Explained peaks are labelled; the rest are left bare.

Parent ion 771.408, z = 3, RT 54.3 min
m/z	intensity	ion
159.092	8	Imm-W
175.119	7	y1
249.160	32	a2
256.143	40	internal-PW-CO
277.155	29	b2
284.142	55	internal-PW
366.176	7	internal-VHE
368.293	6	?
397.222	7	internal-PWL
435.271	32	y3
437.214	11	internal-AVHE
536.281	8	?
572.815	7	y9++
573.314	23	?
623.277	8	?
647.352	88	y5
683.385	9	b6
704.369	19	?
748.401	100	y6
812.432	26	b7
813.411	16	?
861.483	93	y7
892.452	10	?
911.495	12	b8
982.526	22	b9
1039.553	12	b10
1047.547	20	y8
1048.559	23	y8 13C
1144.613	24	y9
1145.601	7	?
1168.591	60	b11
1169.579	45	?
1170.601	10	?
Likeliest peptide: YLVAVHEVAGEPWLTPDLFR - 99%
Mods: none
Monoisotopic mass: 2311.2001 Da
Backbone bonds with an ion: 13 of 19
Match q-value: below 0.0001
From protein: Deoxyribose-phosphate aldolase (RAM_04500, A0A9R0NRN2)
Taxon: Amycolatopsis mediterranei
Observed mass: 2311.202 Da
Residues whose order the peaks leave open: Y1-L2, V3-H6, P16-D17, L18-F19

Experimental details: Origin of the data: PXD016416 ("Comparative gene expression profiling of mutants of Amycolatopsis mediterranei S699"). The sample was obtained from Amycolatopsis mediterranei S699. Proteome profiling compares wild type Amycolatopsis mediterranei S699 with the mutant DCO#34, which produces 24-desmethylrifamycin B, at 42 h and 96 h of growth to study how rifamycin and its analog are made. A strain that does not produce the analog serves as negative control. Conditions of this sample: material: cells. Protease: trypsin. MS instrument: Q Exactive.